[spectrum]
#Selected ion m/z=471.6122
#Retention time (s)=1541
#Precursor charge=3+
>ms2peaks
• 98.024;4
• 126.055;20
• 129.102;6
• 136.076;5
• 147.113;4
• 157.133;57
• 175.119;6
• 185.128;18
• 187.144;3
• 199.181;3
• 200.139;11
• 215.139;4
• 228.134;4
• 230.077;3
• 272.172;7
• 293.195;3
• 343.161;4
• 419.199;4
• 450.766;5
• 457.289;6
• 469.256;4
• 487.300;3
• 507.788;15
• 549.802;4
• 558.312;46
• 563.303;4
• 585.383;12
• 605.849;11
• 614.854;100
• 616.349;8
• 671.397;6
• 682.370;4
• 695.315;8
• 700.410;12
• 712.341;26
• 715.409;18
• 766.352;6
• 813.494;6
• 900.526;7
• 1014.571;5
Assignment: ALLTNSLDKK[+57.0215]PR
Match probability: 85%
Also possible: something else (15%)
Modified residues: carbamidomethylation on K10
Monoisotopic mass: 1411.8147 Da
Mass error: +0.0 ppm
Matched intensity: 69%
Cleavages seen: 11 of 11
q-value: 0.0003
Observed mass: 1411.815 Da
Assigned peaks: 614.85 y10²⁺; 157.13 a2; 558.31 y9²⁺; 185.13 b2; 507.79 y8²⁺; 700.41 y5; 585.38 y4; 605.85 y10-H2O²⁺; 900.53 y7; 272.17 y2; 813.49 y6; 175.12 y1; 457.29 y3; 671.40 y11²⁺; 1014.57 y8; 450.77 y7²⁺; 215.14 LT internal; 549.80 y9-NH3²⁺; 187.14 LT-CO internal; 293.20 y4²⁺

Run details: Source species: Caenorhabditis elegans. Conditions of this sample: treatment: BS3 cross-linking; dose: 0.5 mM BS3; extract: in-gel trypsin digest of cross-linked bands. Protein digestion was performed with trypsin. Spectrometer: Orbitrap Ascend.